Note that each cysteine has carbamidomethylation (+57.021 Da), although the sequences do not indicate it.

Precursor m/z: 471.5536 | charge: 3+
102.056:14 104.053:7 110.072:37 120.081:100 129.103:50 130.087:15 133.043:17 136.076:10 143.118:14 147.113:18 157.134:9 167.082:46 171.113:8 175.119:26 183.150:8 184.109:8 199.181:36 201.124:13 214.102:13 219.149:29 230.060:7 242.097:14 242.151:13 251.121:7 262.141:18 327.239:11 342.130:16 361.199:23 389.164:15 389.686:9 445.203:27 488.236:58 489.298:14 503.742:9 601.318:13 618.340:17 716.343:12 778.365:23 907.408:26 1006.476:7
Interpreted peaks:
175.119  y1+ +R
361.199  y2+ +W
489.298  y3+ +K
618.340  y4+ +E
778.365  y5+ +C
389.686  y5++
907.408  y6+ +E
1006.476  y7+ +V
503.742  y7++
445.203  y6-H2O++
242.097  b2-H2O+
389.164  b3-H2O+
488.236  b4-H2O+
102.056  immonium E
104.053  immonium M
120.081  immonium F
133.043  immonium C(cam)
Suggested sequence: QMFVECEKWR
Probability correct: 0.99
Modified residues: only the fixed ones | Precursor mass error: +0.9 ppm | Intensity explained: 50% | Backbone bonds with an ion: 7 of 9 | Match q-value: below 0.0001 | Protein: Sec14 cytosolic factor (NCU02263, Q7S5A2) | Residues: 72-81 | Protein's organism: Neurospora crassa | Order not shown by the fragments: Q1-F3

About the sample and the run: Material from Neurospora crassa was analysed. The sample: strain: FGSC 2489; genotype: wild type; medium: Vogel's salts, pre-grown on 2% sucrose; treatment: D-galacturonic acid + L-rhamnose; dose: 1 mM each; time: 2 minute. The digestion used trypsin. Data acquired on Q Exactive.